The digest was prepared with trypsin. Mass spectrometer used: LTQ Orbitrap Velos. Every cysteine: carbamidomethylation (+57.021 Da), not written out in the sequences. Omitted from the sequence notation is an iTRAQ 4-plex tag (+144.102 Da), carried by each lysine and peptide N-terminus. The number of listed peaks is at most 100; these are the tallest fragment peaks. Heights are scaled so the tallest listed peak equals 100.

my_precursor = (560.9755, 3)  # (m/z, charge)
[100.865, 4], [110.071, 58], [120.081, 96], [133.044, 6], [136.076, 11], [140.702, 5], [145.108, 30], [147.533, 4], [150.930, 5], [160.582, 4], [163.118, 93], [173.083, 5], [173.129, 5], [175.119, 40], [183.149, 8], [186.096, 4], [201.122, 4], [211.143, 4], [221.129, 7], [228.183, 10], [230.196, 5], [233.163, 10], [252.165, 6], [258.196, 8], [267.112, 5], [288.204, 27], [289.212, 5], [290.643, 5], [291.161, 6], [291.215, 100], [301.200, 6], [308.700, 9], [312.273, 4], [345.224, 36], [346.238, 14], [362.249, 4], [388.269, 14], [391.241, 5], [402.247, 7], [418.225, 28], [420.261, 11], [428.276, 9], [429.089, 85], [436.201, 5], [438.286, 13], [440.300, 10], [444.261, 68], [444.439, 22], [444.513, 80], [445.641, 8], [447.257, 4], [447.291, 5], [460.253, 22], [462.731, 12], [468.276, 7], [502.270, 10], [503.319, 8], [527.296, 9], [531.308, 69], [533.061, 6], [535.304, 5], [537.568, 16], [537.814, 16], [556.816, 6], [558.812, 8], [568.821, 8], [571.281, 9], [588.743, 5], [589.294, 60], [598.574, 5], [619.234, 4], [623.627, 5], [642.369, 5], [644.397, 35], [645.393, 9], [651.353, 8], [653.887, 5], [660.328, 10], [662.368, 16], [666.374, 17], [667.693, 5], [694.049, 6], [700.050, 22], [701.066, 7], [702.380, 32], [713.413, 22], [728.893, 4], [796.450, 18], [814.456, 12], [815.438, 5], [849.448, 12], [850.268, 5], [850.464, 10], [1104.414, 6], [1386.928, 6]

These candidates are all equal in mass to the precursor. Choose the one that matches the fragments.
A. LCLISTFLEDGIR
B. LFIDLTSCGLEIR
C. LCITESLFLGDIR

LCLISTFLEDGIR (A).

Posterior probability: 0.99
What each peak is:
120.081  imm F
133.044  imm C(cam)
175.119  y1
230.196  a1
258.196  b1
288.204  y2
345.224  y3
418.225  b2
460.253  y4
503.319  a3
531.308  b3
571.281  y5-H2O
589.294  y5
644.397  b4
702.380  y6
713.413  b5-H2O
814.456  b6-H2O
849.448  y7